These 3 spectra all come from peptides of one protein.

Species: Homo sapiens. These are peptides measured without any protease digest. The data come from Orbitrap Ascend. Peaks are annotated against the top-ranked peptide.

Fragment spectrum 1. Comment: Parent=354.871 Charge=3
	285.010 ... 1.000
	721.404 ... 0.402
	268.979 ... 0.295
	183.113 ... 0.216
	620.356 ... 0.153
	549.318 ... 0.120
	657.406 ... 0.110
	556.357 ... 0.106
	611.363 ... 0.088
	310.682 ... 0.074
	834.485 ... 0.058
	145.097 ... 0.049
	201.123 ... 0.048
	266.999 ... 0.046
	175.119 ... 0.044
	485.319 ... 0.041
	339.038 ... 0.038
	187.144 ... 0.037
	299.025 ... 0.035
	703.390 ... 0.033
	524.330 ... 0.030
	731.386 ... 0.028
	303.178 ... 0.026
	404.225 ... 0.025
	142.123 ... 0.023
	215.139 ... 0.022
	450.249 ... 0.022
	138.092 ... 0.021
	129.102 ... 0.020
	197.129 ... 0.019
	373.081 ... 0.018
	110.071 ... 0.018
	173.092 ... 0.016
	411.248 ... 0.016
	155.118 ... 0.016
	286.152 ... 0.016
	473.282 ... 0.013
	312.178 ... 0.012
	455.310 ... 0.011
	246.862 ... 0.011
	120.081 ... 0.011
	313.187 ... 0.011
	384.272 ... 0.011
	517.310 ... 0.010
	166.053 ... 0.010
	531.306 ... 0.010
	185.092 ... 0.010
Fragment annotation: {"166.053": "y1", "450.249": "y3", "549.318": "y4", "620.356": "y5", "310.682": "y5++", "721.404": "y6", "834.485": "y7", "485.319": "y4-CH4SO", "531.306": "y4-H2O", "556.357": "y5-CH4SO", "657.406": "y6-CH4SO", "703.390": "y6-H2O", "201.123": "a2", "384.272": "int(VRK)", "455.310": "int(AVRK)"}
Best match: EVITAVRKM(+15.99) [confident]

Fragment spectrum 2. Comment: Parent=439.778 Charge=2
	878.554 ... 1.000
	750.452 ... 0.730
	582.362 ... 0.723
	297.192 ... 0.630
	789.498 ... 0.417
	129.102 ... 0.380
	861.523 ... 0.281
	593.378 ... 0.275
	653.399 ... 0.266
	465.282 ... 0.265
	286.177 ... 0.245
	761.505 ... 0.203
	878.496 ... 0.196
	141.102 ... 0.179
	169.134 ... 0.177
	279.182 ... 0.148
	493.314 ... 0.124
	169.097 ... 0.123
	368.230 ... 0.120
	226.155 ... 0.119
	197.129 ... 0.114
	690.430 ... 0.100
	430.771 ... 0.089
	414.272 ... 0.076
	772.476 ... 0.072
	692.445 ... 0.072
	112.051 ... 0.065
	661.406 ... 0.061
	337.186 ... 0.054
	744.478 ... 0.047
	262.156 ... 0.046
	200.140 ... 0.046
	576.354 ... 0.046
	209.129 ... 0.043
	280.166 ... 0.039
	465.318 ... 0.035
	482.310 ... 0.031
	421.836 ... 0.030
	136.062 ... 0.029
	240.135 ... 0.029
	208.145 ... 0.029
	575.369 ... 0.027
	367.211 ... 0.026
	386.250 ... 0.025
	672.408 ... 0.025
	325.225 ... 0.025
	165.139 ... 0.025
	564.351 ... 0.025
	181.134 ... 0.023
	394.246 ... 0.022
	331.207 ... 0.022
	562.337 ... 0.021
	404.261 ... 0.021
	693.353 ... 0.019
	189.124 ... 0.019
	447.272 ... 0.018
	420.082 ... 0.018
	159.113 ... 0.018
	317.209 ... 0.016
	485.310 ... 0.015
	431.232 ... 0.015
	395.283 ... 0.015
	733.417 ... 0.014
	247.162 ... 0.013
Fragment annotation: {"189.124": "y2", "286.177": "y3", "414.272": "y4", "485.310": "y5", "582.362": "y6", "653.399": "y7", "750.452": "y8", "226.155": "b2", "297.192": "b3", "394.246": "b4", "465.282": "b5", "593.378": "b6", "690.430": "b7", "789.498": "b8", "208.145": "b2-H2O", "209.129": "b2-NH3", "279.182": "b3-H2O", "280.166": "b3-NH3", "447.272": "b5-H2O", "575.369": "b6-H2O", "576.354": "b6-NH3", "772.476": "b8-NH3", "386.250": "b8-H2O++", "761.505": "a8", "430.771": "parent-H2O++", "141.102": "int(PA-CO)", "169.097": "int(PA)", "169.134": "int(PV-CO)", "197.129": "int(PV)", "200.140": "int(AK)", "240.135": "int(APA)", "325.225": "int(KPV)", "337.186": "int(PAPA)", "368.230": "int(APAK)", "493.314": "int(PAKPV)", "562.337": "int(PAPAKP)"}
Best match: KPAPAKPVA [confident]

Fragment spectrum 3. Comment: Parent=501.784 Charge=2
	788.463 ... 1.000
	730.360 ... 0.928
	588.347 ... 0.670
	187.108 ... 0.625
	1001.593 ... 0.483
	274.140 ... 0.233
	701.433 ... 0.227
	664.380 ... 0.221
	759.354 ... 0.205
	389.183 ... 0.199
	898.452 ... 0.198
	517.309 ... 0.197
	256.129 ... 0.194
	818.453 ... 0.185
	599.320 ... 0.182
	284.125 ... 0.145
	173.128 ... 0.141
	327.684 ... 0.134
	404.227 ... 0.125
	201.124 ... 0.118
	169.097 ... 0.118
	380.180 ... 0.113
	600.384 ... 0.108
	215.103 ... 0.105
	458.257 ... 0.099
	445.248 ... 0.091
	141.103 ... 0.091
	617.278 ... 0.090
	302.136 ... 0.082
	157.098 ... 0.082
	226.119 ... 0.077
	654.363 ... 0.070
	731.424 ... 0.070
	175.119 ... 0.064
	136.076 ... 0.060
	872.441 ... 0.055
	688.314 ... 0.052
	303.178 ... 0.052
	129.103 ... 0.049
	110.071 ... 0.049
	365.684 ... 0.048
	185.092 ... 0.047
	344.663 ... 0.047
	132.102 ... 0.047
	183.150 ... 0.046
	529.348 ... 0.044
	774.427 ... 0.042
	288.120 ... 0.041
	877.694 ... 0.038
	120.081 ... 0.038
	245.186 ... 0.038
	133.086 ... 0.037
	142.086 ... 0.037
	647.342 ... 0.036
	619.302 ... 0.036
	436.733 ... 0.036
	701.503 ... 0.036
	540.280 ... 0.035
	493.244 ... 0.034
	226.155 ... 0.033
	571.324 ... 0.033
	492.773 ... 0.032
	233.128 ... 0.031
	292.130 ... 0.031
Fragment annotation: {"175.119": "y1", "303.178": "y2", "404.227": "y3", "517.309": "y4", "588.347": "y5", "701.433": "y6", "788.463": "y7", "215.103": "b2", "302.136": "b3", "571.324": "y5-NH3", "284.125": "b3-H2O", "187.108": "a2", "274.140": "a3", "492.773": "parent-H2O++", "173.128": "int(SL-CO)", "201.124": "int(SL)"}
Best match: DVSLALTQR [confident]

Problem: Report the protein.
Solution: Collagen alpha-3(VI) chain (COL6A3, P12111).